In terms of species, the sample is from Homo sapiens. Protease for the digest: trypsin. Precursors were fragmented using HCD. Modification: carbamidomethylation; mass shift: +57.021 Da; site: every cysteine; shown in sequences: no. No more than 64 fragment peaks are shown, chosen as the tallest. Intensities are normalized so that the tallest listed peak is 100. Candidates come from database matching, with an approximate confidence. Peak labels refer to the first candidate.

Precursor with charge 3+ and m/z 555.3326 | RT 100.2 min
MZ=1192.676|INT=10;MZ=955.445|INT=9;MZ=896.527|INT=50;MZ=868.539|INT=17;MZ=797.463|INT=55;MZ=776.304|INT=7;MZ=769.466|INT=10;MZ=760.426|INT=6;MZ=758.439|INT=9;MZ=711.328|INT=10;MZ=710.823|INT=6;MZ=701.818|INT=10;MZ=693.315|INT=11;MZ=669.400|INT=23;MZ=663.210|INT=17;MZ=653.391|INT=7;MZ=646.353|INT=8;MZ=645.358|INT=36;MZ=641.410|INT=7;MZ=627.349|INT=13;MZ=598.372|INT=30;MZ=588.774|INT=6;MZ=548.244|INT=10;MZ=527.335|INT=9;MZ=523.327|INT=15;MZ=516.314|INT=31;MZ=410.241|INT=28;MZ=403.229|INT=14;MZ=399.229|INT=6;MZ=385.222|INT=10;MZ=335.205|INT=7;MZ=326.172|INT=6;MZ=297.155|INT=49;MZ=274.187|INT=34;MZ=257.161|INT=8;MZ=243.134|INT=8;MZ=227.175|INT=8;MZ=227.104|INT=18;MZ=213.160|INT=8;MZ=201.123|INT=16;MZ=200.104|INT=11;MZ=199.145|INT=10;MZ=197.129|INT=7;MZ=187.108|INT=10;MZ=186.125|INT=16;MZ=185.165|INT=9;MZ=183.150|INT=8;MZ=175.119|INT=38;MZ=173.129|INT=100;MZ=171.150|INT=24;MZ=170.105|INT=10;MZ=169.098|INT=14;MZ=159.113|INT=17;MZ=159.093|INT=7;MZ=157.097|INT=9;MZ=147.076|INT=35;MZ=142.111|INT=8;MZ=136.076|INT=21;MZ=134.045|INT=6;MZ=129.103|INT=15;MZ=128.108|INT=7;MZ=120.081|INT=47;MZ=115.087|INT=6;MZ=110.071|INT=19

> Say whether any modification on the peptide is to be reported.
No modification to report.

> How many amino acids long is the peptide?
Residues: 17.

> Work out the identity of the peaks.
147.076 → y2
186.125 → b3²⁺
527.335 → b5
598.372 → b6
669.400 → b7
335.205 → b7²⁺
797.463 → b8
399.229 → b8²⁺
896.527 → b9
1192.676 → b12
653.391 → b13²⁺
641.410 → a7
769.466 → a8
868.539 → a9
200.104 → internal GAA
297.155 → internal PAQ
410.241 → internal PAQL
523.327 → internal PAQLL

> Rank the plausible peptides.
RLTVGAAQVPAQLLVGA
Assignment confidence: very strong, 99%

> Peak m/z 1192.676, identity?
The ion b12 accounts for m/z 1192.676: the first 12 residues (RLTVGAAQVPAQ), charge 1+.

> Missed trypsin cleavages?
Uncut after R1; total 1.

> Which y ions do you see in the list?
y2.

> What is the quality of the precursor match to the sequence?
The calculated m/z is 555.3333, so the error is -1.3 ppm.